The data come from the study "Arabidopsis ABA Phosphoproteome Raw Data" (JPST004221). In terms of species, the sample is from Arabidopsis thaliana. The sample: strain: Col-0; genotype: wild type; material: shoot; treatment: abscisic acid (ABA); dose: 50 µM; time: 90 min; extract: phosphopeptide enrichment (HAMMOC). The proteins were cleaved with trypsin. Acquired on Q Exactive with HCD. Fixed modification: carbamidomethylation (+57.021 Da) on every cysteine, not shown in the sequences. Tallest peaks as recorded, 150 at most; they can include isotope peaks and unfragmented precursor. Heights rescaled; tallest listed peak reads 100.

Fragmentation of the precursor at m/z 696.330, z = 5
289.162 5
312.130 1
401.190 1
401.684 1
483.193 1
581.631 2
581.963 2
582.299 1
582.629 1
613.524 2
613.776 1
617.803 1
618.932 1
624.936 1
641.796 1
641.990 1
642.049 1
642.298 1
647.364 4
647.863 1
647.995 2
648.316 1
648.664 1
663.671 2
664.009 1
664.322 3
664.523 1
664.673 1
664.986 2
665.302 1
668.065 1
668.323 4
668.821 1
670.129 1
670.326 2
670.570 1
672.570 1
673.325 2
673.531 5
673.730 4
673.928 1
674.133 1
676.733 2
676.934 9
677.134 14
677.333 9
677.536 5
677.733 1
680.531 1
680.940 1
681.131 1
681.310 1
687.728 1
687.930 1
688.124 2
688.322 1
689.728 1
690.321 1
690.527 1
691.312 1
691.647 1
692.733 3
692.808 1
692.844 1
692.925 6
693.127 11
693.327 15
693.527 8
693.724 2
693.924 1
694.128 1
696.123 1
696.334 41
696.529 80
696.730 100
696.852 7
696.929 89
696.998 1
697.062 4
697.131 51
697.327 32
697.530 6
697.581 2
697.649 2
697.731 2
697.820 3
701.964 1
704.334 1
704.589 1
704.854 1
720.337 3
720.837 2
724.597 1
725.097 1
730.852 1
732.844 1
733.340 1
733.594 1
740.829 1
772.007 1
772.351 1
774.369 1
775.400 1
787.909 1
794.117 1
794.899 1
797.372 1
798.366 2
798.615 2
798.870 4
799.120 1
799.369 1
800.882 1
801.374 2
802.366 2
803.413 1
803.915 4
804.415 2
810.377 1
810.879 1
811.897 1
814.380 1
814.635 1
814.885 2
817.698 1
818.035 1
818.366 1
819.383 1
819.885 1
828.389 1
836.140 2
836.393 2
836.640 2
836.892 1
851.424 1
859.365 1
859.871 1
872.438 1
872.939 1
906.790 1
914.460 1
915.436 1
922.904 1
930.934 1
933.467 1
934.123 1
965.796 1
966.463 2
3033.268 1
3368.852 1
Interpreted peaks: y2 (289.162) | y5 (664.322) | y6 (801.374) | y6++ (401.190) | y7 (914.460) | y14++ (803.413) | y15+++ (581.631) | b5 (483.193) | b17+++ (624.936) | b20+++ (701.964) | b22+++ (772.007) | b23+++ (817.698) | y14-NH3++ (794.899) | b14-H3PO4++ (720.337) | b16-H3PO4++ (819.383) | b16-H2O++ (859.365) | prec-H3PO4^5 (676.733) | prec-H2O^5 (692.733) | prec-NH3^5 (692.925) | y15+++ M+1 (581.963) | y15+++ M+2 (582.299) | y15+++ M+3 (582.629) | prec-NH3^5 M+1 (693.127) | prec-NH3^5 M+2 (693.327) | prec-NH3^5 M+3 (693.527) | b14-H3PO4++ M+1 (720.837) | b23+++ M+1 (818.035) | b23+++ M+2 (818.366) | b16-H3PO4++ M+1 (819.885) | b16-H2O++ M+1 (859.871)
Candidate peptides:
1) HSGSNT(ph)PFSSRPTTPTHGSSPIHLLHNFNNR (prob. 0.75)
2) another sequence or form (prob. 0.25)